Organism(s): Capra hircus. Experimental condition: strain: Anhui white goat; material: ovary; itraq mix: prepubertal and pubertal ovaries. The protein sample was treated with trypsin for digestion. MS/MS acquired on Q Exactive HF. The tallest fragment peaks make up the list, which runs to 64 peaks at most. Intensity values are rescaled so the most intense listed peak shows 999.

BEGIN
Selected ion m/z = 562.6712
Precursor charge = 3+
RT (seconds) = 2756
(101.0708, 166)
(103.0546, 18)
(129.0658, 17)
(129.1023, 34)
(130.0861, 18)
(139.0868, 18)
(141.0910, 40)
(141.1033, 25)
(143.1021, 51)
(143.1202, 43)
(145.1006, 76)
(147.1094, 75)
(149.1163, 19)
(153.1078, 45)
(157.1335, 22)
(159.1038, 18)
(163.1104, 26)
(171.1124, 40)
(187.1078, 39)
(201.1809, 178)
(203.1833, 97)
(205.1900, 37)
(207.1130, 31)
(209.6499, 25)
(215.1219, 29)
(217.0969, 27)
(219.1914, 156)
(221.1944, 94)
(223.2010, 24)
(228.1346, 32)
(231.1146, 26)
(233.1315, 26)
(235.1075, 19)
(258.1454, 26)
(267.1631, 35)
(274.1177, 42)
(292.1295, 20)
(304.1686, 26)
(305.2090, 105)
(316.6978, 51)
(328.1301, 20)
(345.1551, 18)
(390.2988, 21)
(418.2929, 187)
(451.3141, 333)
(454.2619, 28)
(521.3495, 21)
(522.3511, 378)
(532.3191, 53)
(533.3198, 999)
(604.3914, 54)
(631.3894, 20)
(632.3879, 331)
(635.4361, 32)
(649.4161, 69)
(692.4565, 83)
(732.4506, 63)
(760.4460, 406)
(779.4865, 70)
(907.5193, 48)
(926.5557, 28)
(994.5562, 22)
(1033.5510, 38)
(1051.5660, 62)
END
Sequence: [iTRAQ8plex]-LDVQFSGLAK[iTRAQ8plex] (confidence 99%)
Mods: an iTRAQ 8-plex tag on the N-terminus and an iTRAQ 8-plex tag on K10
Formula: C63[13C]14H128N18[15N]2O21
Calculated monoisotopic mass: 1684.9973 Da
Error: -3.3 ppm
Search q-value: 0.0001
Order not fixed by the main ion series: none
Ions assigned:
imm. Q 101.0708
internal GL 171.1124
internal FS-CO 207.1130
internal FS-H2O 217.0969
internal VQ 228.1346
internal FS 235.1075
internal SGL 258.1454
internal FSG-H2O 274.1177
internal FSG 292.1295
whole tag 305.2090
a1 390.2988
b1 418.2929
y1 451.3141
y2 522.3511
b2 533.3198
a3 604.3914
b3 632.3879
y3 635.4361
y4 692.4565
a4 732.4506
b4 760.4460
y5 779.4865
b5 907.5193
y6 926.5557
b7-H2O 1033.5510
b7 1051.5660